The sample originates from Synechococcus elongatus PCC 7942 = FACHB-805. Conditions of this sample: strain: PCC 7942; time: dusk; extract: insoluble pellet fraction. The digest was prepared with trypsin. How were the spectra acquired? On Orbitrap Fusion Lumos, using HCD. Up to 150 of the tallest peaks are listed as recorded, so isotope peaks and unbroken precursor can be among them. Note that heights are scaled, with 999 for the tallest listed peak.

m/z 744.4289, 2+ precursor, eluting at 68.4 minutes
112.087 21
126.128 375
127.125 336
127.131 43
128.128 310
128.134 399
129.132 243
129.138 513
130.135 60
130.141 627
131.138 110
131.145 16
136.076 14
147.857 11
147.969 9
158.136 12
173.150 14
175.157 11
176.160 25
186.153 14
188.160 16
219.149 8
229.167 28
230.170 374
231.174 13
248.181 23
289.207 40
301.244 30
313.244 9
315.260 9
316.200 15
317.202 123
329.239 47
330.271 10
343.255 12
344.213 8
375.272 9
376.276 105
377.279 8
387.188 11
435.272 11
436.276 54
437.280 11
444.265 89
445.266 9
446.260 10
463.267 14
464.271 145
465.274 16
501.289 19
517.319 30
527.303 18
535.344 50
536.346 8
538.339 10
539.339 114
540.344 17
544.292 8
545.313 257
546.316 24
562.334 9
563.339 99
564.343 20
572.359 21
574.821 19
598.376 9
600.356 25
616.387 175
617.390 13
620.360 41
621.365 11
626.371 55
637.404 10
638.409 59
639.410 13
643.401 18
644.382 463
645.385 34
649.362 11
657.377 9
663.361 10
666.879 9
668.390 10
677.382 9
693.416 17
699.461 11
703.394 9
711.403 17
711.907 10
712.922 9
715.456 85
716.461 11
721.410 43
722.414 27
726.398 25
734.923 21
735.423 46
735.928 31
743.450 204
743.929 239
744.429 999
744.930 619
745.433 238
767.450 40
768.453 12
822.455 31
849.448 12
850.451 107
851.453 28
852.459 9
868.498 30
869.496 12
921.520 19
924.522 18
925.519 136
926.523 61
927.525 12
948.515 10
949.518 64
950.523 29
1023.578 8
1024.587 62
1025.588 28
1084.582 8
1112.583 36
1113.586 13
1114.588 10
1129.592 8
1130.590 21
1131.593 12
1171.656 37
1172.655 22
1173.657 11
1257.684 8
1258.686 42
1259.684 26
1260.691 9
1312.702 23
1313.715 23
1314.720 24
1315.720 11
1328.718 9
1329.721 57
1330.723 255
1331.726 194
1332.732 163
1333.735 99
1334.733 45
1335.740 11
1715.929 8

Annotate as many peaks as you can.
precursor++ 744.429; reporter ion 130.141; precursor++ 13C 744.930; reporter ion 129.138; reporter ion 128.134; reporter ion 126.128; cleaved tag 230.170; reporter ion 127.125; reporter ion 128.128; reporter ion 129.132; precursor++ 13C2 745.433; b2 464.271; y6 925.519; b1 317.202; y2 539.339; reporter ion 131.138; b6 850.451; y1 376.276; b3 563.339; b7 949.518; y7 1024.587; y6 13C 926.523; reporter ion 130.135; y3 638.409; a2 436.276; a3 535.344; precursor-H2O++ 735.423; reporter ion 127.131; b5 721.410; b4 620.360; y4 767.450; a1 289.207; y8 1171.656; b8 1112.583; a6 822.455; precursor-H2O++ 13C 735.928; y5 868.498; b7 13C 950.523; y7 13C 1025.588; b6 13C 851.453; b5 13C 722.414; y8 13C 1172.655; b3 13C 564.343; a7 921.520; a5 693.416; y2 13C 540.344; b2 13C 465.274; reporter ion 131.145; y6++ 463.267; imm(Y) 136.076; y3 13C 639.410; cleaved tag 13C 231.174; b8 13C 1113.586; y4 13C 768.453; y5 13C 869.496; y6 13C2 927.525; int. VGTE 387.188; a2 13C 437.280; y8 13C2 1173.657; b4 13C 621.365; b8 13C2 1114.588; b2-H2O 446.260; b5-H2O 703.394; b6 13C2 852.459; a3 13C 536.346; a8 1084.582; y1 13C 377.279

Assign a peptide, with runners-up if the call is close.
[TMT6plex]-SFVGTEVYK[TMT6plex]
Reliability: 99%

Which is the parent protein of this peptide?
D-3-phosphoglycerate dehydrogenase (Synpcc7942_1501, Q31N38), residues 148 to 156.

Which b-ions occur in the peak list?
b1, b2, b3, b4, b5, b6, b7 and b8.

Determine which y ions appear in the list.
y1, y2, y3, y4, y5, y6, y7 and y8.

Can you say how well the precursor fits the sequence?
Referenced to the computed m/z of 744.4291, the error is -0.3 ppm.